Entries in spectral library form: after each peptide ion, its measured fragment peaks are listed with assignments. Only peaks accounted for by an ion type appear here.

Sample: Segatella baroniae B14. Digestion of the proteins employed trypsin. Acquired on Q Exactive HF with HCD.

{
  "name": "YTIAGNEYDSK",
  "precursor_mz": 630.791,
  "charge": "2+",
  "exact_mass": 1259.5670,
  "mz": [129.102, 130.086, 136.076, 147.113, 157.134, 185.129, 187.144, 215.139, 234.145, 237.123, 247.107, 265.118, 286.176, 301.114, 349.171, 360.192, 372.150, 512.235, 641.278, 755.320, 812.342, 883.379, 996.462, 1097.511],
  "ab": [19, 6, 80, 18, 12, 10, 20, 8, 28, 68, 47, 48, 9, 6, 19, 32, 6, 24, 9, 10, 72, 100, 50, 12],
  "assignment": ["y1-H2O", "y1-NH3", "Imm-Y", "y1", "IA-CO internal", "IA internal", "TI-CO internal", "TI internal", "y2", "a2", "b2-H2O", "b2", "TIA internal", "GNE internal", "y3", "b3-H2O", "AGNE internal", "y4", "y5", "y6", "y7", "y8", "y9", "y10"]
}
Probability: 0.99